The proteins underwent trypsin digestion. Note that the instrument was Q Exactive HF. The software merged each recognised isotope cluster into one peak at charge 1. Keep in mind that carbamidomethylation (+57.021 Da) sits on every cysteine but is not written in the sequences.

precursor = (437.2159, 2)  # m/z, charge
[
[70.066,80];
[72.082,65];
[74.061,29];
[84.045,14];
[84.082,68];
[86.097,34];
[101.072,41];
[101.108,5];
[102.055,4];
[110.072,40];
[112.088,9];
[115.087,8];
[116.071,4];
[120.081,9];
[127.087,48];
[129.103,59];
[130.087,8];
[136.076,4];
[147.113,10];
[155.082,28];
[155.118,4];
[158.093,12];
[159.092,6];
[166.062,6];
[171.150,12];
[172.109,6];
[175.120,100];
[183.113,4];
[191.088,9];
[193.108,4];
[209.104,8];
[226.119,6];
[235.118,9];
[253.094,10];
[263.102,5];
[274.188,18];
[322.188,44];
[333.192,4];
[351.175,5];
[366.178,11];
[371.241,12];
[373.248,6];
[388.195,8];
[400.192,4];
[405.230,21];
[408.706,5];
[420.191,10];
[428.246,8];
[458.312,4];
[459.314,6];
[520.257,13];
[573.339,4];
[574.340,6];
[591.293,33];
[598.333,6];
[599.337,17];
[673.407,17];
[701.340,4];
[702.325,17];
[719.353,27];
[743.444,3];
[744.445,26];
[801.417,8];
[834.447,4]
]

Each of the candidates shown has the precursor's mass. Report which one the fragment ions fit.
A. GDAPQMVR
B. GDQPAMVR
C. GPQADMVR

C
Ion matches (b and y): 4 for A, 4 for B and 8 for C.

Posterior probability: 0.99
Annotation: 175.120 [y1], 70.066 [P immonium], 72.082 [V immonium], 127.087 [a2], 101.072 [Q immonium], 591.293 [y5], 155.082 [b2], 719.353 [y6], 405.230 [y3], 274.188 [y2], 702.325 [y6-NH3], 84.045 [Q-NH3 immonium], 520.257 [y4], 158.093 [y1-NH3], 112.088 [R-NH3 immonium], 226.119 [int PQ], 351.175 [y6-H2O 2+], 408.706 [y7 2+], 400.192 [y7-NH3 2+], 701.340 [y6-H2O]